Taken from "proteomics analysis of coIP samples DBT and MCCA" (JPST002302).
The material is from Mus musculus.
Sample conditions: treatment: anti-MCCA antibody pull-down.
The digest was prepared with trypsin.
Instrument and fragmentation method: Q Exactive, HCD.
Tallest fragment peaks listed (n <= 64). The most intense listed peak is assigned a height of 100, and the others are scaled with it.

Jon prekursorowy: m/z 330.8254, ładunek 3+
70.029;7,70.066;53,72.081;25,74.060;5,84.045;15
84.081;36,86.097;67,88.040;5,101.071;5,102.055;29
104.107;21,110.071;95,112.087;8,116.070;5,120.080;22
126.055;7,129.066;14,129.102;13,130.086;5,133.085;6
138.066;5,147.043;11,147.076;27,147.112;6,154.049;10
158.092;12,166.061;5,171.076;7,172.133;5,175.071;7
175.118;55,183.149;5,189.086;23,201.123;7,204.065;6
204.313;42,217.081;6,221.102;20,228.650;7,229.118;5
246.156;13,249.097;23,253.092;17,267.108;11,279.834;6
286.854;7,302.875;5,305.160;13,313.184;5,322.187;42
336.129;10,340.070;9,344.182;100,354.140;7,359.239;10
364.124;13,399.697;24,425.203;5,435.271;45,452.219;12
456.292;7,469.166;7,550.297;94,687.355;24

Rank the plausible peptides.
STDC[Carbamidomethyl]APLAR, probability 0.99

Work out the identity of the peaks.
344.182 → y6++
86.097 → immonium L/I
175.118 → y1
70.066 → immonium P
687.355 → y6
189.086 → b2
246.156 → y2
452.219 → y8++
158.092 → y1-NH3
359.239 → y3
112.087 → immonium R-NH3
456.292 → y4
228.650 → y4++
171.076 → b2-H2O
74.060 → immonium T
88.040 → immonium D